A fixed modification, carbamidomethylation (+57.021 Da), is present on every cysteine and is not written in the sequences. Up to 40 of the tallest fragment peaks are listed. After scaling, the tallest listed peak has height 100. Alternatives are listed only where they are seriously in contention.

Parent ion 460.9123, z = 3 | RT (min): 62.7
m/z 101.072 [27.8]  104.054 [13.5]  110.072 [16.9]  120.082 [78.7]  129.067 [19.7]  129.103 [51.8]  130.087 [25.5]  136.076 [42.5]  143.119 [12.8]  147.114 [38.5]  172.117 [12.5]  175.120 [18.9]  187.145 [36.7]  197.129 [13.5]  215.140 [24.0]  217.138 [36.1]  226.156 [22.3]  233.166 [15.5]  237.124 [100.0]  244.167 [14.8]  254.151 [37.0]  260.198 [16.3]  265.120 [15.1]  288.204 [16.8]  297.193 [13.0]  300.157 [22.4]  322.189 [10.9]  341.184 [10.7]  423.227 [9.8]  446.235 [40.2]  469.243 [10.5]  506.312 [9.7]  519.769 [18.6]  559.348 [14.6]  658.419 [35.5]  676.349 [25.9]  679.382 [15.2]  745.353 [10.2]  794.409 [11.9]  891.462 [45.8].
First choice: AGTLFPDKQFEK
P(correct): 0.99
Mods: none
Molecular formula: C64H97N15O19
Monoisotopic mass: 1379.7085 Da
Bonds covered: 7 of 11
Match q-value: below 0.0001
Protein: Complex I-B15 (CAALFM_C209830CA, A0A1D8PIL9)
Residues: 2-13
Neutral mass: 1379.715 Da
Fragment matches: 147.114 y1 | 423.227 y3 | 679.382 y5 | 794.409 y6 | 891.462 y7 | 446.235 y7^2 | 519.769 y8^2 | 129.067 b2 | 129.103 y1-H2O | 130.087 y1-NH3 | 101.072 a2 | 341.184 int PDK | 469.243 int PDKQ | 745.353 int PDKQFE | 120.082 F immonium

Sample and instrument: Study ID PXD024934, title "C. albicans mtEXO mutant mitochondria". The specimen is from Candida albicans. Experimental condition: material: isolated mitochondria; extract: FASP trypsin digest. Enzyme used for proteolysis: trypsin. Mass spectrometer: LTQ Orbitrap Elite. Fragmentation method: HCD.